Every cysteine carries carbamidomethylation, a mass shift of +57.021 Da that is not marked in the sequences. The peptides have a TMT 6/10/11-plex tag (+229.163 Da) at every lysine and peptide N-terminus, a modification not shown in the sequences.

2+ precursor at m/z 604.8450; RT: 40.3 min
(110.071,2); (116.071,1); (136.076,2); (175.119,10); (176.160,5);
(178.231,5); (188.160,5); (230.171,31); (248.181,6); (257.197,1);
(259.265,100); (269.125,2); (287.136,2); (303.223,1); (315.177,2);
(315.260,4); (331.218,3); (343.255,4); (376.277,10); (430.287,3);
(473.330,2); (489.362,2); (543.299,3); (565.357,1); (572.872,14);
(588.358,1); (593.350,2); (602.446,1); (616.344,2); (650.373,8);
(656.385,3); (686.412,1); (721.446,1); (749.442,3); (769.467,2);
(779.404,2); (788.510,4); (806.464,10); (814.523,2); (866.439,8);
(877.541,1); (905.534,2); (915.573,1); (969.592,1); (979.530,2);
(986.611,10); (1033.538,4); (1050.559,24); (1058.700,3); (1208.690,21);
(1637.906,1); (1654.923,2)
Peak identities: imm. Y (136.08), y1 (175.12), whole tag (230.17), y2-NH3 (287.14), a1 (315.26), b1 (343.26), b2 (430.29), a3 (565.36), b3 (593.35), y6 (616.34), b4 (650.37), a5 (721.45), b5 (749.44), y7 (779.40), b6 (806.46), y8 (866.44), a7 (877.54), b7 (905.53), precursor (1208.69)
Proposed sequence: ISYGVGVER
Probability: 0.99
Modifications: only the fixed ones; Explained intensity: 34%; Cleavages seen: 8 of 8; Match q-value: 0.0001; Precursor neutral mass: 1207.675 Da; Residues the ladder does not order: none

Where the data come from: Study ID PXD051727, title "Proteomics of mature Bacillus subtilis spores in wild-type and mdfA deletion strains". Source species: Bacillus subtilis PY79. Digestion was done with trypsin. The measurements were made on Orbitrap Fusion.